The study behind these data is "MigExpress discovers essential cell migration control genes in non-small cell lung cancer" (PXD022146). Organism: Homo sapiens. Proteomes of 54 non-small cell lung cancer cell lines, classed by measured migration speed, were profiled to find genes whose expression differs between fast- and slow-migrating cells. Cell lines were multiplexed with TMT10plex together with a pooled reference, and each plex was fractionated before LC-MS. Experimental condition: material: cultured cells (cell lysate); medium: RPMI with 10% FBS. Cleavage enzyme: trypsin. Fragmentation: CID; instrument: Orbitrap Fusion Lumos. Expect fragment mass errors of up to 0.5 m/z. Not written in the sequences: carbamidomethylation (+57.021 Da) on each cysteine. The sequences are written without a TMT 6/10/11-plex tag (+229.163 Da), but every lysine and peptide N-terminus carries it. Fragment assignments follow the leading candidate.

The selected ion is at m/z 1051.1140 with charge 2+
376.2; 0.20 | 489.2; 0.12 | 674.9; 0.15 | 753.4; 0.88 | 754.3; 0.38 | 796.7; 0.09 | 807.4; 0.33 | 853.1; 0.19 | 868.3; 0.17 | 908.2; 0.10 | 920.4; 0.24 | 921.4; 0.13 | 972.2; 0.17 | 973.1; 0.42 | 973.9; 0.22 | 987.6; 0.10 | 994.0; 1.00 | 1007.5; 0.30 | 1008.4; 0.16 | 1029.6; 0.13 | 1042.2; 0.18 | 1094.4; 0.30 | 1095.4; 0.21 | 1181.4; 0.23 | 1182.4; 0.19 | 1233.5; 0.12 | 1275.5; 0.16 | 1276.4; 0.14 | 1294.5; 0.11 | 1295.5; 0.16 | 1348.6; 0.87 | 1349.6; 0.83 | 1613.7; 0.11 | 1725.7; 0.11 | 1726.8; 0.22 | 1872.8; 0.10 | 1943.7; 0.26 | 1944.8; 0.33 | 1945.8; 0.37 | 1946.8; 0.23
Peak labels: y1 +K = 376.2, y2 +L = 489.2, y4 +YT = 753.4, y5 +D = 868.3, y7 +PE = 1094.4, y8 +S = 1181.4, y9 +L = 1294.5, y11++ +YK = 908.2, b3 +GYK = 807.4, b4 +L = 920.4, b5 +S = 1007.5, b7 +PE = 1233.5, b8 +D = 1348.6, b8++ = 674.9, b11 +YTL = 1725.7, prec-H2O++ = 1042.2, y4 isotope = 754.3, b4 isotope = 921.4, b5 isotope = 1008.4, y7 isotope = 1095.4, y8 isotope = 1182.4, b8 isotope = 1349.6
Interpretation: GYKLSPEDYTLK, 99%
PTMs: only the fixed ones
Elemental formula: C89[13C]12H160N17[15N]3O27
Monoisotopic mass: 2100.2075 Da
Error: +2.8 ppm
Explained intensity: 59%
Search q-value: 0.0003
Stretches of unproven order: Y2-K3, P6-E7, Y9-T10